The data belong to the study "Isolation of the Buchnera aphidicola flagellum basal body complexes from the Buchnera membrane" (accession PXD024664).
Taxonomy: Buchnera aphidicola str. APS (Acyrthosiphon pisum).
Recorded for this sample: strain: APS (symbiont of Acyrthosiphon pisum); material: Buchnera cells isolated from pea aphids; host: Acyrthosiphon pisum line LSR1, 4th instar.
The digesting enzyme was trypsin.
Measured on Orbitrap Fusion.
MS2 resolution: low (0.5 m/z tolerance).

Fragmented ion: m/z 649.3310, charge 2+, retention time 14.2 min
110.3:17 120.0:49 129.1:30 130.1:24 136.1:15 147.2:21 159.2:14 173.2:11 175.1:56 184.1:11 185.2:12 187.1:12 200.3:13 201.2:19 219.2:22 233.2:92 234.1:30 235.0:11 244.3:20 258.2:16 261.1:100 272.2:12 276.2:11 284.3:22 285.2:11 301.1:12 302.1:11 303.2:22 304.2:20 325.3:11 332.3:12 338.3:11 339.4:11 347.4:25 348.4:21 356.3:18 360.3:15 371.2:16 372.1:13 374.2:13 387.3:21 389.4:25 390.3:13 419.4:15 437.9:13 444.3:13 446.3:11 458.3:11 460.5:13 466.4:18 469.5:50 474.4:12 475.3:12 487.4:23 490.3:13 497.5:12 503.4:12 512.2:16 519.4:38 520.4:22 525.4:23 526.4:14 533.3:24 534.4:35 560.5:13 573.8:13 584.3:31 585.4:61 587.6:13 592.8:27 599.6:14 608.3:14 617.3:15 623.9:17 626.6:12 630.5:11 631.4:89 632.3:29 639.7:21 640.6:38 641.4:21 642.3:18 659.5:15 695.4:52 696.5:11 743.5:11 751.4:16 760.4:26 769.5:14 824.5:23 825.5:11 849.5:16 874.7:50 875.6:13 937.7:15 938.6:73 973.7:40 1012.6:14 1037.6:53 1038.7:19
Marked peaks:
  175.1 y_1
  303.2 y_2
  695.4 y_6
  824.5 y_7
  938.6 y_8
  1037.6 y_9
  519.4 y_9 2+
  261.1 b_2
  360.3 b_3
  474.4 b_4
  533.3 y_4-H2O
  585.4 b_5-H2O
  233.2 a_2
  332.3 a_3
  640.6 precursor-H2O 2+
  120.0 imm. F
  696.5 y_6 13C
  825.5 y_7 13C
  1038.7 y_9 13C
Assignment: IFVNEGSTM(ox)KR (very high, 99%)
Modified residues: oxidation on M9; Formula: C55H92N16O18S; Precursor error: -1.7 ppm; Intensity explained: 33%; Cleavages seen: 6 of 10; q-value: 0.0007; Protein match: Large ribosomal subunit protein uL22 (rplV, P57586); Residues the ladder does not order: I1-F2, G6-M9